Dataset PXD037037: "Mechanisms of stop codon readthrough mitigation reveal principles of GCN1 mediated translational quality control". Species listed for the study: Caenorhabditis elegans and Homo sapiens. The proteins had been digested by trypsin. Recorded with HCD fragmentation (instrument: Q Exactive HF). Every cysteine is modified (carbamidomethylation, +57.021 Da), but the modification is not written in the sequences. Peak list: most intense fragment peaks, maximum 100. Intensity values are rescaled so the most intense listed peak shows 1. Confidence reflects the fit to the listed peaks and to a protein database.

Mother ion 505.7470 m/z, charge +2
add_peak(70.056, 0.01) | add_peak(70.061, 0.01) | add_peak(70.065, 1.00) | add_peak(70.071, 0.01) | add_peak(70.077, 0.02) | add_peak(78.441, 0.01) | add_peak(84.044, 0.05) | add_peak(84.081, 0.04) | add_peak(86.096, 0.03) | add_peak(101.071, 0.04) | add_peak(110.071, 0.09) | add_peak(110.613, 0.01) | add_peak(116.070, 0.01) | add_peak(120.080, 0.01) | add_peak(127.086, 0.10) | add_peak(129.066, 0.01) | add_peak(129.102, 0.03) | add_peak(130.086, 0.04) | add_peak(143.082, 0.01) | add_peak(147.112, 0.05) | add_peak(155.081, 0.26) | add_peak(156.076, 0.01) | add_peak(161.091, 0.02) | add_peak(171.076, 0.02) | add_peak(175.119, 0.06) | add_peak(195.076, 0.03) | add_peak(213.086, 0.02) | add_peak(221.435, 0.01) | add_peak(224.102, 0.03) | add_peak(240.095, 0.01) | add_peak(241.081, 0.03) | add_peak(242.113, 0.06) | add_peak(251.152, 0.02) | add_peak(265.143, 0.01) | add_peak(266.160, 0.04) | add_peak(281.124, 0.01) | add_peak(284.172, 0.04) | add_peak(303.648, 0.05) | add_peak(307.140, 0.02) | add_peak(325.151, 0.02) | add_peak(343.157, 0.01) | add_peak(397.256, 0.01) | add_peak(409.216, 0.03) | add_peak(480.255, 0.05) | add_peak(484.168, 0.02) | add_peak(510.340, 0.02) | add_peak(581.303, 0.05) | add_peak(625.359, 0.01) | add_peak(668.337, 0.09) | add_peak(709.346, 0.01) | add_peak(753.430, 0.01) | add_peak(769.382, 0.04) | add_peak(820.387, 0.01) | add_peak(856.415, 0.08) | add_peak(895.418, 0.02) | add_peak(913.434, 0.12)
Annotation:
70.065: imm. P
120.080: imm. F
127.086: a2
155.081: b2
175.119: y1
224.102: b3-H2O
242.113: b3
325.151: b4-H2O
343.157: b4
409.216: y3
480.255: y4
581.303: y5
668.337: y6
769.382: y7
856.415: y8
895.418: y9-H2O
913.434: y9
Potential peptides:
  PGSTSTASFR, probability 99%
Mods: none | Error: -3.4 ppm | Intensity explained: 68% | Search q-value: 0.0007 | Species: Homo sapiens